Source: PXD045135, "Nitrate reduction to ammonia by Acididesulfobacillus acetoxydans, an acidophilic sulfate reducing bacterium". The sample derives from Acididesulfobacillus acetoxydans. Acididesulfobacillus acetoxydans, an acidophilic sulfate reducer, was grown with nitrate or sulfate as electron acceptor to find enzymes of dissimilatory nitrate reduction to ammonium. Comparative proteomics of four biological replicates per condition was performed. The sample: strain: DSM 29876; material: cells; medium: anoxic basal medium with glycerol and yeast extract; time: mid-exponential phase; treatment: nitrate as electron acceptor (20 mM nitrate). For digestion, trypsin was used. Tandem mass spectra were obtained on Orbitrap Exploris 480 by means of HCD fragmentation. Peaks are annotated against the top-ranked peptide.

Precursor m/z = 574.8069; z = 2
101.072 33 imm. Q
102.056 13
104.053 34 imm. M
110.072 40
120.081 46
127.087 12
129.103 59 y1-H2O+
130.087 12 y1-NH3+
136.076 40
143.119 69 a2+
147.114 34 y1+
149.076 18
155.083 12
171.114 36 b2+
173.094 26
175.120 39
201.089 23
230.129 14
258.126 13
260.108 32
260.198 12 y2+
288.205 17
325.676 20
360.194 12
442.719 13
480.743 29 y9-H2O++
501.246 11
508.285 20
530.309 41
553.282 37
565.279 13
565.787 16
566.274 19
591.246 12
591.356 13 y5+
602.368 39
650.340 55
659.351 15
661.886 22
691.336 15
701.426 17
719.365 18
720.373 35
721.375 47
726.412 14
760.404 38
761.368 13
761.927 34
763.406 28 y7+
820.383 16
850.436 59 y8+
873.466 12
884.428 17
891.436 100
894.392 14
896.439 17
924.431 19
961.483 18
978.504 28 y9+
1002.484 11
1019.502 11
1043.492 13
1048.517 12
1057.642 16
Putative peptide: AVQSGDTMVLK
Reliability: near certain, 99%
PTMs: none; Formula: C48H85N13O17S; Calculated mass: 1147.5907 Da; Precursor mass error: +7.4 ppm; Share of listed intensity explained: 27%; Cleavages seen: 6 of 10; From protein: Acyl-CoA N-acyltransferase (DEACI_0218, A0A8S0WDV5); Residues: 82-92; Protein's organism: Acididesulfobacillus acetoxydans; Measured neutral mass: 1147.599 Da
Further peaks fit a co-eluting peptide: MQMTEGIANR [z=2] - y1+ 175.120, b2+ 260.108, y5+ 530.309, y6+ 659.351, y7+ 760.404, y8+ 891.436, y9+ 1019.502